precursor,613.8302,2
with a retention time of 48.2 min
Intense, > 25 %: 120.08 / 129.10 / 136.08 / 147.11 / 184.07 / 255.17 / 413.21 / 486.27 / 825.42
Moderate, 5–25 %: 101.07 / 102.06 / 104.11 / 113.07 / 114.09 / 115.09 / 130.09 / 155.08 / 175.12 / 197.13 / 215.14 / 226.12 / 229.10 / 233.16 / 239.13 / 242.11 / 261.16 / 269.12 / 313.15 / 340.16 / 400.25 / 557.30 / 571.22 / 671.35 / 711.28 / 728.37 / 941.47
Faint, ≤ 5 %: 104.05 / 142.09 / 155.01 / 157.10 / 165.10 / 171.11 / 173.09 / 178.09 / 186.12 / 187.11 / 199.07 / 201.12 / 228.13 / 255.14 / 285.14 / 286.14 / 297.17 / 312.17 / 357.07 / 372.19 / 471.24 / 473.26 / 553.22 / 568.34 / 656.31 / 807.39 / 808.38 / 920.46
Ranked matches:
1. [+42.0106]-VLFPGNAPQNK (secure, 99%)
Modifications: acetylation on the N-terminus
Chemical formula: C56H87N15O16
Monoisotopic mass: 1225.6455 Da
Error: +0.3 ppm
Intensity explained: 63%
Source protein: Microtubule-associated protein 1A (MAP1A, P78559)
Residues: 265-275
Organism: Homo sapiens
Residues the ladder does not order: P8-Q9
Annotation: 101.07 immonium Q; 114.09 a1; 120.08 immonium F; 129.10 y1-H2O; 130.09 y1-NH3; 142.09 b1; 147.11 y1; 155.08 int PG; 226.12 int PQ; 255.17 b2; 261.16 y2; 269.12 int PGN; 340.16 int PQN; 372.19 y3-NH3; 413.21 y8 2+; 486.27 y4; 557.30 y5; 671.35 y6; 728.37 y7; 825.42 y8

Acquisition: In terms of species, the sample is from Homo sapiens. Recorded for this sample: run type: fraction series; material: post-mortem brain tissue; clinical group: dementia; fraction: ERLIC fraction 07. Enzyme used for proteolysis: trypsin. Tandem mass spectra were obtained by HCD.